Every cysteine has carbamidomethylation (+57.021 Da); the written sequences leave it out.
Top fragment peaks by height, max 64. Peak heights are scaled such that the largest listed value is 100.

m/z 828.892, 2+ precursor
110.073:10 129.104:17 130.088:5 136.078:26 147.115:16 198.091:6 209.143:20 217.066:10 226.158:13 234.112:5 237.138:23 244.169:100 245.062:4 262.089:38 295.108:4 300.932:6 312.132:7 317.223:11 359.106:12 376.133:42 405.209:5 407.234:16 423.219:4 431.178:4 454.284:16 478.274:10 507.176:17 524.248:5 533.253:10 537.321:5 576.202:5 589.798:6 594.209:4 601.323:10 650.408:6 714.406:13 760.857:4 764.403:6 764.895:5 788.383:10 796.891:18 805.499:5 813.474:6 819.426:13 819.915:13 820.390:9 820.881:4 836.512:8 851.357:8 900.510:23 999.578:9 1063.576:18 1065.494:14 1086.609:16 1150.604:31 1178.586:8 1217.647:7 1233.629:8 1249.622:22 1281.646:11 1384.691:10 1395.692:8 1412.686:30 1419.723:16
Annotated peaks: 147.115 is y1 +K, 317.223 is y3 +GL, 454.284 is y4 +H, 601.323 is y5 +M[Oxidation], 714.406 is y6 +L, 813.474 is y7 +V, 900.510 is y8 +S, 1063.576 is y9 +Y, 1150.604 is y10 +S, 1281.646 is y11 +M, 1395.692 is y12 +N, 262.089 is b2 +M[Oxidation]N, 376.133 is b3 +N, 507.176 is b4 +M, 594.209 is b5 +S, 129.104 is y1-H2O, 130.088 is y1-NH3, 537.321 is y5-CH4SO, 650.408 is y6-CH4SO, 836.512 is y8-CH4SO, 999.578 is y9-CH4SO, 1086.609 is y10-CH4SO, 1217.647 is y11-CH4SO, 198.091 is b2-CH4SO, 245.062 is b2-NH3, 312.132 is b3-CH4SO, 359.106 is b3-NH3, 576.202 is b5-H2O, 796.891 is prec-CH4SO++, 110.073 is H immonium, 136.078 is Y immonium
Possible sequences: {"M[Oxidation]NNMSYSVLM[Oxidation]HGLK": "almost certain"}
PTMs: oxidation on M1 and oxidation on M10
Molecular formula: C69H113N19O22S3
Calculated monoisotopic mass: 1655.7470 Da
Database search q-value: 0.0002
Order taken from the database: M1-N2, G12-L13
Likely also present: ETGRYEDTLIAYPK (2+, m/z 828.43): 244.169 is y2, 407.234 is y3, 478.274 is y4, 1065.494 is b9, 1178.586 is b10, 1249.622 is b11, 1412.686 is b12

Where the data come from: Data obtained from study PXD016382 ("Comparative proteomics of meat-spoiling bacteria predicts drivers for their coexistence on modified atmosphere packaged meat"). The sample: material: bacterial cells; medium: meat simulation medium; time: exponential growth phase. The digesting enzyme was trypsin. Fragmentation by HCD; spectra measured on Q Exactive HF-X.